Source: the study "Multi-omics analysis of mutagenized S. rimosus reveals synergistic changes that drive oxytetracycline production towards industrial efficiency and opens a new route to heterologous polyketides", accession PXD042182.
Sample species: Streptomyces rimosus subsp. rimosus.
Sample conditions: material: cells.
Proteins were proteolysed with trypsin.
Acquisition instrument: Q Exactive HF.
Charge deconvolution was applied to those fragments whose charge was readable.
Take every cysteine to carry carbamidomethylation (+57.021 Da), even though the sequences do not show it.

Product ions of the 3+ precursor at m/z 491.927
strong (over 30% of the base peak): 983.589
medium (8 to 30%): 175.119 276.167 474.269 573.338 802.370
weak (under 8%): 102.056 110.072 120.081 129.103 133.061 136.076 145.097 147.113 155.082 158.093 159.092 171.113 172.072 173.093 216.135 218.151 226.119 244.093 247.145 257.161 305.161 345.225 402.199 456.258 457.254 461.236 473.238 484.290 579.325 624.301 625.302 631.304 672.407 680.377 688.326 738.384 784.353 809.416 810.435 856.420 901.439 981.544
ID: SKGEAGTGNVVEAVR (confidence 99%)
Chemical formula: C60H104N20O23; Calculated monoisotopic mass: 1472.7583 Da; Matched intensity: 35%; Taxon: Streptomyces rimosus; Residues whose order the peaks leave open: S1-K2, G3-E4, G6-T7, A13-V14
Ions assigned:
mz,ion
102.056,immonium E
158.093,y1-NH3
175.119,y1
216.135,b2
257.161,y2-NH3
345.225,y3
402.199,b4
456.258,y4-H2O
473.238,b5
474.269,y4
573.338,y5
631.304,b7
672.407,y6
688.326,b8
784.353,b9-H2O
802.370,b9
901.439,b10